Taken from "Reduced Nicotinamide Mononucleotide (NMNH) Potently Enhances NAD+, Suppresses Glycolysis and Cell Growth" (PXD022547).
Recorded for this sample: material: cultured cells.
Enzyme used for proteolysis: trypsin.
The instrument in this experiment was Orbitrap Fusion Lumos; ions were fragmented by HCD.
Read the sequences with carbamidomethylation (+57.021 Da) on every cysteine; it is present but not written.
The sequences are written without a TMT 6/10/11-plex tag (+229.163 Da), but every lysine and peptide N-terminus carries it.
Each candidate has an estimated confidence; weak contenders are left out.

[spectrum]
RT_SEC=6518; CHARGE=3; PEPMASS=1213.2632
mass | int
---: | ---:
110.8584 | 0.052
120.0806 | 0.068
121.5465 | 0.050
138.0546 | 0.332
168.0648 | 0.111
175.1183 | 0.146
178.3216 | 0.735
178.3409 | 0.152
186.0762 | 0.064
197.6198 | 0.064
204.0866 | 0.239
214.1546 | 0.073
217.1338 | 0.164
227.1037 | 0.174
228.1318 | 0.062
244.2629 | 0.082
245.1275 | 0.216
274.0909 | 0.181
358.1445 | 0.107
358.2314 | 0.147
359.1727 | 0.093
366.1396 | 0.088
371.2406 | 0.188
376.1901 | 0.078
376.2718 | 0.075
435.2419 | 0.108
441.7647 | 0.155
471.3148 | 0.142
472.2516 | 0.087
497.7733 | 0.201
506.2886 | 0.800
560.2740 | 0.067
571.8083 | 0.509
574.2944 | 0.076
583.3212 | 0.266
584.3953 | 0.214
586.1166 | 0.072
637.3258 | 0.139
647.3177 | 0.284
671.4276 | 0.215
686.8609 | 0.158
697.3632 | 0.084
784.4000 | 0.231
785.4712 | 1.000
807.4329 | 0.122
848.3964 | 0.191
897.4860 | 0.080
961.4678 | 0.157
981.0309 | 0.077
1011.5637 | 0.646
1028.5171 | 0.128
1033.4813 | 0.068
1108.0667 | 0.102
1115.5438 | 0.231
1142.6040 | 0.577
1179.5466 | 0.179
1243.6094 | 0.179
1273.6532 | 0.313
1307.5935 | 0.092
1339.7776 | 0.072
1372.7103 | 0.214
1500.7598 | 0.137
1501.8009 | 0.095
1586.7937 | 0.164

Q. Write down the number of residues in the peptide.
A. 29 residues.

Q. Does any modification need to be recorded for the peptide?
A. Yes; oxidation on M28.

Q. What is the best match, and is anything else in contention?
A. QLLSNPEMMVQIMENPFVQSMLSNPDLM[Oxidation]R, very high

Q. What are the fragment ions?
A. imm(F) at 120.0806, y1 at 175.1183, internal-PEM at 358.1445, b1 at 358.2314, internal-MVQ at 359.1727, y3-CH4SO at 371.2406, y3 at 435.2419, b2 at 471.3148, internal-PFVQ at 472.2516, y5-CH4SO at 583.3212, b3 at 584.3953, y5 at 647.3177, b4 at 671.4276, y6-CH4SO at 697.3632, b5 at 785.4712, y7 at 848.3964, y8 at 961.4678, b7 at 1011.5637, y9-CH4SO at 1028.5171, y10-CH4SO at 1115.5438, b8 at 1142.6040, y10 at 1179.5466, y11-CH4SO at 1243.6094, b9 at 1273.6532, y11 at 1307.5935, b10 at 1372.7103, b11 at 1500.7598, y14-CH4SO at 1586.7937

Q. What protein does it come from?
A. Ubiquilin-1 (UBQLN1, Q9UMX0), residues 178 to 206.

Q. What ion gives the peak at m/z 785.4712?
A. The ion at m/z 785.4712 is b5, corresponding to the first 5 residues (QLLSN), charge 1+.

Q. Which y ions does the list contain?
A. y1, y3, y5, y7, y8, y10 and y11.